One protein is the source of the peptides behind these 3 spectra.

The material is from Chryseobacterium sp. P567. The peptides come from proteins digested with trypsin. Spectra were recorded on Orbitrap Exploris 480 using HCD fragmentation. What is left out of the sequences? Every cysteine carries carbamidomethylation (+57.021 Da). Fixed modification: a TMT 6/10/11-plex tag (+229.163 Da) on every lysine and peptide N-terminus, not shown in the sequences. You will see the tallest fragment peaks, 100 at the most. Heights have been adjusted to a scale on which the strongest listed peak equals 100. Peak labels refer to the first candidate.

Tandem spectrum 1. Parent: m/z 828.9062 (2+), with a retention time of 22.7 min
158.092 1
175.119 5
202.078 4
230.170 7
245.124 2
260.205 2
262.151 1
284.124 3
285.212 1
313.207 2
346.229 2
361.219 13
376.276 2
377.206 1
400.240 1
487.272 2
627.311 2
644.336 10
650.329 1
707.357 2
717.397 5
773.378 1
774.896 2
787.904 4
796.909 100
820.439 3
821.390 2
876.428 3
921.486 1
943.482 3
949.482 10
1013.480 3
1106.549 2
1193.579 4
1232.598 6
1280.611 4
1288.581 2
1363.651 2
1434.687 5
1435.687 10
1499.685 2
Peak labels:
m/z 175.12: y1 +R
m/z 262.15: y2 +S
m/z 361.22: y3 +V
m/z 644.34: y6 +PAD
m/z 773.38: y7 +E
m/z 943.48: y9 +GL
m/z 1106.55: y10 +Y
m/z 1193.58: y11 +S
m/z 1280.61: y12 +S
m/z 377.21: b1 +M(+15.99)
m/z 1013.48: b7
m/z 158.09: y1-17
m/z 245.12: y2-17
m/z 627.31: y6-17
m/z 400.24: b2-64
m/z 487.27: b3-64
m/z 707.36: b5-64
m/z 820.44: b6-64
m/z 949.48: b7-64
m/z 1232.60: b10-64
m/z 796.91: prec-64^2+
m/z 284.12: internal PAD
m/z 230.17: whole tag
Top hit: M(+15.99)SSYGLEPADVSR
Confidence in the match: 99%

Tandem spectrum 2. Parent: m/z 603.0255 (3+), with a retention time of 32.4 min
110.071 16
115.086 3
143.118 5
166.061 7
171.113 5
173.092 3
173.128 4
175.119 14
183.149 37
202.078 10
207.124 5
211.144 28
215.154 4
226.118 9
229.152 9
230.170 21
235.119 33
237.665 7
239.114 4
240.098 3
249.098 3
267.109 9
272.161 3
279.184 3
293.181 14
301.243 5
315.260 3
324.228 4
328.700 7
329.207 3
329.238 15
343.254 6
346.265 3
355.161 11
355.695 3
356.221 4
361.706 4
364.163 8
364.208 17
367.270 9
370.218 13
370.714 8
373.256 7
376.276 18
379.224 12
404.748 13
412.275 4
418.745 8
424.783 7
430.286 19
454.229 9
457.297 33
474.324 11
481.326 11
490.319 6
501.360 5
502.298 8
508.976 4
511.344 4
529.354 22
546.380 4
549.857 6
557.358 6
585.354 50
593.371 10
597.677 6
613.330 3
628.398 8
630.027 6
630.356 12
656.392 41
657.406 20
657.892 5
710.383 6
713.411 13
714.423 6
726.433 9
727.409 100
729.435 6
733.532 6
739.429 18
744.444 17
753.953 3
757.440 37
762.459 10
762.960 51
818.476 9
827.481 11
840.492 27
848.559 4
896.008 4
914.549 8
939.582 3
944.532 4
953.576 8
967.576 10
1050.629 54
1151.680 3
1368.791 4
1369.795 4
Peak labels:
m/z 175.12: y1 +R
m/z 373.26: y3 +VV
m/z 502.30: y4 +E
m/z 630.36: y5 +Q
m/z 727.41: y6 +P
m/z 364.21: y6^2+
m/z 840.49: y7 +L
m/z 953.58: y8 +I
m/z 1050.63: y9 +P
m/z 1151.68: y10 +T
m/z 329.24: b1 +V
m/z 457.30: b2 +Q
m/z 585.35: b3 +Q
m/z 656.39: b4 +A
m/z 757.44: b5 +T
m/z 967.58: b7 +PI
m/z 613.33: y5-17
m/z 710.38: y6-17
m/z 355.70: y6-17^2+
m/z 739.43: b5-18
m/z 301.24: a1
m/z 557.36: a3
m/z 628.40: a4
m/z 939.58: a7
m/z 324.23: internal PIL
m/z 355.16: internal PQE
m/z 454.23: internal PQEV
m/z 230.17: whole tag
Top hit: VQQATPILPQEVVR
Confidence in the match: 99%
Looks chimeric with: ISVQSIGLTPHEPLESHIDKK [z=5] - y1 376.28, b2 430.29, b3 529.35, y2 733.53, b5 744.44, y3 848.56, b7 914.55

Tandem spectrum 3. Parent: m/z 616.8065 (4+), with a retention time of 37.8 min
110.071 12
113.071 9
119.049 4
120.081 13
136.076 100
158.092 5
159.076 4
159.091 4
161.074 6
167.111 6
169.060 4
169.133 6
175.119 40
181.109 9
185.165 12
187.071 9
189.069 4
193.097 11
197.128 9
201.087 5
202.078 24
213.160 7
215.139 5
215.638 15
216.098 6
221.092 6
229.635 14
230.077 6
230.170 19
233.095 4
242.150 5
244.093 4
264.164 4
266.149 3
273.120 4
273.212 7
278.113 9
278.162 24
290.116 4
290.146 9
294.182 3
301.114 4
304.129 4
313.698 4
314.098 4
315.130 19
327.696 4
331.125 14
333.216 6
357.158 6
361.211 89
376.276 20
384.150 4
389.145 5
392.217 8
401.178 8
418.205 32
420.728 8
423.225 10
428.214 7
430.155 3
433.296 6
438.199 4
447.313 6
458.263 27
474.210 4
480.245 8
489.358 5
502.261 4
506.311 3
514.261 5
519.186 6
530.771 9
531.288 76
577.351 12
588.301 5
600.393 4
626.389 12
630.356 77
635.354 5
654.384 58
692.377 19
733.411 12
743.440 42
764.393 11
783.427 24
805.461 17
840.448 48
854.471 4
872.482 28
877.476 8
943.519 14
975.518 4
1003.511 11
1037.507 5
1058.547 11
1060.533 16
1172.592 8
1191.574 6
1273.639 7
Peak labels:
m/z 175.12: y1 +R
m/z 290.15: y2 +D
m/z 418.21: y3 +Q
m/z 531.29: y4 +L
m/z 266.15: y4^2+
m/z 630.36: y5 +V
m/z 743.44: y6 +I
m/z 872.48: y7 +E
m/z 943.52: y8 +A
m/z 1058.55: y9 +D
m/z 1172.59: y10 +N
m/z 1273.64: y11 +T
m/z 361.21: b1 +M
m/z 458.26: b2 +P
m/z 654.38: b4 +PV
m/z 783.43: b5 +E
m/z 840.45: b6 +G
m/z 1003.51: b7 +Y
m/z 1060.53: b8 +G
m/z 1191.57: b9 +M
m/z 158.09: y1-17
m/z 273.12: y2-17
m/z 401.18: y3-17
m/z 514.26: y4-17
m/z 854.47: y7-18
m/z 333.22: a1
m/z 626.39: a4
m/z 975.52: a7
m/z 159.08: internal EG-28
m/z 161.07: internal GM-28
m/z 169.06: internal EG-18
m/z 169.13: internal PV-28
m/z 185.17: internal IV-28
m/z 187.07: internal EG
m/z 189.07: internal GM
m/z 193.10: internal GY-28
m/z 197.13: internal PV
m/z 201.09: internal AE
m/z 213.16: internal IV
m/z 216.10: internal TN
m/z 221.09: internal GY
m/z 230.08: internal ND
m/z 233.10: internal MT
m/z 242.15: internal LQ
m/z 244.09: internal QD
m/z 278.11: internal GYG
m/z 290.12: internal GMT
m/z 294.18: internal PPV
m/z 301.11: internal NDA
m/z 331.13: internal TND
m/z 423.23: internal PPVE
m/z 430.16: internal NDAE
m/z 480.25: internal PPVEG
m/z 136.08: immonium Y
m/z 230.17: whole tag
Top hit: MPPVEGYGMTNDAEIVLQDR
Confidence in the match: 99%

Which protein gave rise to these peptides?
Efflux RND transporter permease subunit (EU348_18560, A0A411DRR7, Chryseobacterium indologenes).

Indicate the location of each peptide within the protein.
VQQATPILPQEVVR (111-124), MSSYGLEPADVSR (195-207), MPPVEGYGMTNDAEIVLQDR (668-687).

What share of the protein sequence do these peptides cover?
Sequence coverage: 47/1052 residues, 4%.